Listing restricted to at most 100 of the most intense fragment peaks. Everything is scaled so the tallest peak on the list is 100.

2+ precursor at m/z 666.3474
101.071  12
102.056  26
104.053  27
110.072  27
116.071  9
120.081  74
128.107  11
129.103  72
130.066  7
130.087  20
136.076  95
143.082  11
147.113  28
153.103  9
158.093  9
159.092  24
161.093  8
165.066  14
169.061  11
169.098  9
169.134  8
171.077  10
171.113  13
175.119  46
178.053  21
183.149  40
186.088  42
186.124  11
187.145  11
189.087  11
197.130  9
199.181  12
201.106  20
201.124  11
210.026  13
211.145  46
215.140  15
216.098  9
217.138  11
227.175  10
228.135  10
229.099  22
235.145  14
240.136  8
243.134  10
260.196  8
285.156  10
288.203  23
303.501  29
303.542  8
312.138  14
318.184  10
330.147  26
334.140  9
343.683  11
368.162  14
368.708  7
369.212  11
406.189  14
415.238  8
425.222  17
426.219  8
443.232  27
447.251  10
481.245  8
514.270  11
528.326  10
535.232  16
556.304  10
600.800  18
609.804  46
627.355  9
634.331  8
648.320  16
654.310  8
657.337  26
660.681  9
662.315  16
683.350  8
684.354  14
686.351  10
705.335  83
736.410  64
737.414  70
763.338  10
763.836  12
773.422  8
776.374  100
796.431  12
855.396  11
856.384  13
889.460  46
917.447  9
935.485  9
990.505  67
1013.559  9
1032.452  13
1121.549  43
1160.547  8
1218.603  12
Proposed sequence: LPMTLAGLEAC(+57.02)R (99%)
PTMs: carbamidomethylation on C11
Chemical formula: C56H98N16O17S2
Share of listed intensity explained: 39%
Backbone bonds with an ion: 10 of 11
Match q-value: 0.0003
Observed mass: 1330.680 Da
Marked peaks: 175.119 y1, 406.189 y3, 535.232 y4, 648.320 y5, 705.335 y6, 776.374 y7, 889.460 y8, 990.505 y9, 1121.549 y10, 1218.603 y11, 609.804 y11(2+), 211.145 b2, 443.232 b4, 627.355 b6, 158.093 y1-NH3, 600.800 y11-H2O(2+), 425.222 b4-H2O, 183.149 a2, 415.238 a4, 657.337 p-H2O(2+), 312.138 int(PMT-H2O), 330.147 int(PMT), 514.270 int(PMTLA), 102.056 immonium E, 104.053 immonium M

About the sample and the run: Sample: Cohnella sp. Enzyme: trypsin. MS instrument: Q Exactive HF | fragmentation: HCD.